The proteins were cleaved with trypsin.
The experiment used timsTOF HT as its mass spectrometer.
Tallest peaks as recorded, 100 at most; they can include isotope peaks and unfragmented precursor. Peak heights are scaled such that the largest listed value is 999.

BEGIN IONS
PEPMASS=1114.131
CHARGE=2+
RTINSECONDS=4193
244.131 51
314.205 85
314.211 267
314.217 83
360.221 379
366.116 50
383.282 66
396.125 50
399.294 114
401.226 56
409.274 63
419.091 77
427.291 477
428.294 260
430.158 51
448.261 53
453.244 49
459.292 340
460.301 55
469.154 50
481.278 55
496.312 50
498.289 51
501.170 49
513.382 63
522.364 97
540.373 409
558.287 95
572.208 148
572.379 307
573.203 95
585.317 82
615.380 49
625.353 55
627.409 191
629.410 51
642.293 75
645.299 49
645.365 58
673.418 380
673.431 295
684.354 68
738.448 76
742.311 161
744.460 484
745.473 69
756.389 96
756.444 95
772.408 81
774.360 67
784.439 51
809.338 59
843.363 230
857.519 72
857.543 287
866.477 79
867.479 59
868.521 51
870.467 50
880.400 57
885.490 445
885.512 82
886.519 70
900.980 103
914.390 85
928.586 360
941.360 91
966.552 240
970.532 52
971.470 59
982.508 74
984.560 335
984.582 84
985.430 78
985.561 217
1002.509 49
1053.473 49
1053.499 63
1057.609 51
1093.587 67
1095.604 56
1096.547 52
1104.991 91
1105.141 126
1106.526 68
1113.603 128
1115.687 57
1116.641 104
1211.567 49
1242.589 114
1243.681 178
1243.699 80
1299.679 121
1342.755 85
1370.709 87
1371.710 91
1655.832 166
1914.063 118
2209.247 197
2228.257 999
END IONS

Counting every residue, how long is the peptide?
Length: 21 residues.

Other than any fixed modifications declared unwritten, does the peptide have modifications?
Nope.

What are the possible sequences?
SLLIISEEVEGEALATLVVNK - high

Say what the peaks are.
y2-17 (244.131); b3 (314.205); y3 (360.221); a4 (399.294); b4-18 (409.274); b4 (427.291); b4 13C (428.294); y4 (459.292); b5-18 (522.364); b5 (540.373); y5 (572.379); b6 (627.409); y6 (673.418); b7-18 (738.448); y7 (744.460); b7 (756.444); y8 (857.543); b8 (885.490); y17^2 (900.980); y9 (928.586); b9-18 (966.552); b9 (984.560); b9 13C (985.561); y10 (1057.609); b10-18 (1095.604); precursor-18^2 (1105.141); y12 (1243.681); b12 (1299.679); y13 (1342.755); b13 (1370.709); b13 13C (1371.710); y18 (1914.063)